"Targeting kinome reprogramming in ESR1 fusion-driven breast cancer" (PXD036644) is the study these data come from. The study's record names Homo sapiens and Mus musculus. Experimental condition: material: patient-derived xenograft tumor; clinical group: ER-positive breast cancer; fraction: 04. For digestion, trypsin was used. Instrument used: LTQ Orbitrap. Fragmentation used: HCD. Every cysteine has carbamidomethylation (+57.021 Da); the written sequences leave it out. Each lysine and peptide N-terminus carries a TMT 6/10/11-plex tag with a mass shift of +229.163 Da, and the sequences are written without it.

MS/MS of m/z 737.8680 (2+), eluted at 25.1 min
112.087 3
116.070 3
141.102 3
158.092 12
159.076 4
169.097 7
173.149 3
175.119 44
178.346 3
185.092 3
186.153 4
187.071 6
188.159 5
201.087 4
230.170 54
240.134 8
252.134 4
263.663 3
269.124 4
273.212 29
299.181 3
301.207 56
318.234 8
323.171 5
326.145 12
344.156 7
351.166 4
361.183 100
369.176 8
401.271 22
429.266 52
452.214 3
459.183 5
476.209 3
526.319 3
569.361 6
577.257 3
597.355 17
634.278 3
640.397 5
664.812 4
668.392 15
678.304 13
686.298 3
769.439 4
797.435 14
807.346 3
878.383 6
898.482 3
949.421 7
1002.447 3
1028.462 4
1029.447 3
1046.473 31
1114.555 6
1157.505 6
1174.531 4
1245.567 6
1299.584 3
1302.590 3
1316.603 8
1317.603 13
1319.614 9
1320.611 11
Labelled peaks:
175.119  y1 +R
361.183  y3 +GE
476.209  y4 +D
577.257  y5 +T
678.304  y6 +T
807.346  y7 +E
878.383  y8 +A
949.421  y9 +A
1046.473  y10 +P
1174.531  y11 +Q
301.207  b1 +A
429.266  b2 +Q
526.319  b3 +P
597.355  b4 +A
668.392  b5 +A
797.435  b6 +E
898.482  b7 +T
1114.555  b9 +TD
158.092  y1-NH3
344.156  y3-NH3
459.183  y4-NH3
1028.462  y10-H2O
1029.447  y10-NH3
1157.505  y11-NH3
273.212  a1
401.271  a2
569.361  a4
640.397  a5
769.439  a6
141.102  int(PA-CO)
159.076  int(GE-CO)
169.097  int(PA)
187.071  int(GE)
201.087  int(AE)
240.134  int(PAA)
369.176  int(PAAE)
112.087  R-NH3 immonium
230.170  cleaved tag
Peptide candidates:
1. AQPAAETTDGER, 0.99
Modified residues: only the fixed ones | Theoretical neutral mass: 1473.7262 Da | Precursor mass error: -3.2 ppm | Explained intensity: 81% | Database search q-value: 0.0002 | Organism: Homo sapiens | Precursor neutral mass: 1473.721 Da